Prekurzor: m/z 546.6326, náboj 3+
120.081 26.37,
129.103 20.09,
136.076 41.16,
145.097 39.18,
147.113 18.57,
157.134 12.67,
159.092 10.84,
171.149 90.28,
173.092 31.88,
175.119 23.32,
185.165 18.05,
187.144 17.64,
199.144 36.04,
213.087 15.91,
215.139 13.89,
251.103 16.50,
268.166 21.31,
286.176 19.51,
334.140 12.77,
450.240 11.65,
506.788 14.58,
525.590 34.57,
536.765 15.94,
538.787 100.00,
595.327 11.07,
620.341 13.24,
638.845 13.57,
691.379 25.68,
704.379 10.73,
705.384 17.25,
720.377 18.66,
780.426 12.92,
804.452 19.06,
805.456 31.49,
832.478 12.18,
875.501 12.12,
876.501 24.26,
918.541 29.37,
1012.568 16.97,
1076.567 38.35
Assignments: 538.787 (y_9^2), 171.149 (a_2), 136.076 (immonium Y), 1076.567 (y_9), 199.144 (b_2), 129.103 (y_1-H2O), 720.377 (y_12^2), 147.113 (y_1), 1012.568 (y_9-CH4SO), 506.788 (y_9-CH4SO^2), 638.845 (y_11^2), 832.478 (y_7), 595.327 (y_10^2)
Likeliest peptide: VVYSLPM(+15.99)LSIKEDK
Match confidence: probable
Alternatives: none found
Calculated monoisotopic mass: 1636.8746 Da; Error: +0.8 ppm; Matched intensity: 45%; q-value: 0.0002; Neutral mass: 1636.876 Da

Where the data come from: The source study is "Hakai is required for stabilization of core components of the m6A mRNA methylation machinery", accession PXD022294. In terms of species, the sample is from Drosophila melanogaster. Sample conditions: strain: S2R+; material: cells; genotype: control knockdown (lacZ dsRNA). The protease here was trypsin. Instrument: Q Exactive Plus, HCD.